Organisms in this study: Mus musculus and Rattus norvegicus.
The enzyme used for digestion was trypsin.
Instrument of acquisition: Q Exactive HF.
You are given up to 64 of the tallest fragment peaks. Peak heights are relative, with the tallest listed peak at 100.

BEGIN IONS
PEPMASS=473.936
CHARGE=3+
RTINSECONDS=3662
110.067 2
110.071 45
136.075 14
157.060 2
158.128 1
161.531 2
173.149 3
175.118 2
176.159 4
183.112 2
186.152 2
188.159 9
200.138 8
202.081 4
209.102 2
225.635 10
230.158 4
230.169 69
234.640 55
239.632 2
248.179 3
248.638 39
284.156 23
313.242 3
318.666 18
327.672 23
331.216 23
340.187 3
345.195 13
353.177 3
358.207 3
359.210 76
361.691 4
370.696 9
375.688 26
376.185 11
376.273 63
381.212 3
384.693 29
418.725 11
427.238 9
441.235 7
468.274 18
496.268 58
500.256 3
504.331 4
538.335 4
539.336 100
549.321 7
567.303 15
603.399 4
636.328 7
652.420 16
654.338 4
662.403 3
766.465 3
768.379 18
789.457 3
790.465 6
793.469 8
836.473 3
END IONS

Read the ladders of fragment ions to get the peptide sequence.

The precursor m/z of 473.936 at charge 3+ translates to a neutral mass of 1418.786 Da.

y series, reading in from the C-terminus, initial value water plus a proton (19.018):
y1 376.273: +357.255 = K(+229.16)
y2 539.336: +163.063 = Y
y3 652.420: +113.084 = L/I
y4 766.465: +114.045 = N
Step from the last y ion to MH+: 653.33 = an open gap

b series | from N-terminus | start H+ (1.007):
b1 359.210: +358.203 = E with the terminal +229.16
b2 496.268: +137.058 = H
b3 567.303: +71.035 = A
b4 654.338: +87.035 = S
b5 768.379: +114.041 = N
Gap from the last b ion to MH+ - H2O: 633.40 = an open gap

The assignment is (tmt)-EHASNIYK(tmt), and calculation gives its mass as 1418.792 Da. Caveat: nothing in these steps tells L from I.

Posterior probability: 0.99
What each peak is:
ion	m/z
y1	376.273
y2	539.336
y3	652.420
y4	766.465
b1	359.210
b2	496.268
b2^2+	248.638
b3	567.303
b3^2+	284.156
b4	654.338
b4^2+	327.672
b5	768.379
b5^2+	384.693
b6^2+	441.235
y5-NH3	836.473
b2-H2O^2+	239.632
b4-H2O	636.328
b4-H2O^2+	318.666
b5-H2O^2+	375.688
a1	331.216
a2	468.274
int SN	202.081
int HA	209.102
H immonium	110.071
Y immonium	136.075
intact tag	230.169